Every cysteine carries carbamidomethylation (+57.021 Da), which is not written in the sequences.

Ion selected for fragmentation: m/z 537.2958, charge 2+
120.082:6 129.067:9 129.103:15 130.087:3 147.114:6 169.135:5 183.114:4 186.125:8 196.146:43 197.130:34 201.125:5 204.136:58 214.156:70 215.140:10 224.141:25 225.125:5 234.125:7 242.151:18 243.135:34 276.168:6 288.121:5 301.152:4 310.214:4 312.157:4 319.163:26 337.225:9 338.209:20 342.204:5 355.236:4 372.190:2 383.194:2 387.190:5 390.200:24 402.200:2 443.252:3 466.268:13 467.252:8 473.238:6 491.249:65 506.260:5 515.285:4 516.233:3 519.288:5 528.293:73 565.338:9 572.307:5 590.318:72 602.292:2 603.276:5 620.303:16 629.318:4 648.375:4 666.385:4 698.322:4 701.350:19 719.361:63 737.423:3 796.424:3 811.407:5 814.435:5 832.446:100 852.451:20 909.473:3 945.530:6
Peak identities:
y1-H2O+: 129.103
y1-NH3+: 130.087
y1+: 147.114
int VT-H2O: 183.114
y2-H2O+: 186.125
int VT: 201.125
y2+: 204.136
a2+: 214.156
int LE-CO: 215.140
b2-H2O+: 224.141
b2-NH3+: 225.125
b2+: 242.151
int LE: 243.135
int TAD: 288.121
y3-H2O+: 301.152
y3+: 319.163
b3-H2O+: 337.225
b3-NH3+: 338.209
int LEV: 342.204
b3+: 355.236
y4-H2O+: 372.190
int VTAD: 387.190
y4+: 390.200
int LEVT: 443.252
b4-H2O+: 466.268
b4-NH3+: 467.252
y5-H2O+: 473.238
y5+: 491.249
precursor-H2O++: 528.293
b5-H2O+: 565.338
y6-H2O+: 572.307
y6+: 590.318
b6-H2O+: 666.385
y7-H2O+: 701.350
y7+: 719.361
b7-H2O+: 737.423
y8-H2O+: 814.435
y8+: 832.446
b8-H2O+: 852.451
b9-H2O+: 909.473
y9+: 945.530
Potential peptides:
1. QILEVTADGK: 0.99
PTMs: none
Monoisotopic mass: 1072.5764 Da
Explained intensity: 82%
Bond coverage: 9 of 9
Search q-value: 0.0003
Protein match: S-layer protein (KsCSTR_09970, A0A6G7GLF5)
Location: 338-347
Species: Kuenenia stuttgartiensis
Neutral mass: 1072.577 Da
Termini: one end was not made by the enzyme

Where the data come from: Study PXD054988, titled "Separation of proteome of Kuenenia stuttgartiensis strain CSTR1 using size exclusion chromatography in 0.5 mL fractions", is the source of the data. Organism(s): Candidatus Kuenenia stuttgartensis. Cell extract of the anammox bacterium Kuenenia stuttgartiensis strain CSTR1 was separated by size exclusion chromatography into 0.5 mL fractions. Each fraction and the crude extract were analysed by shotgun proteomics to map protein elution profiles. Digested with trypsin. The fragmentation method was HCD, and the measurements were made on Orbitrap Fusion.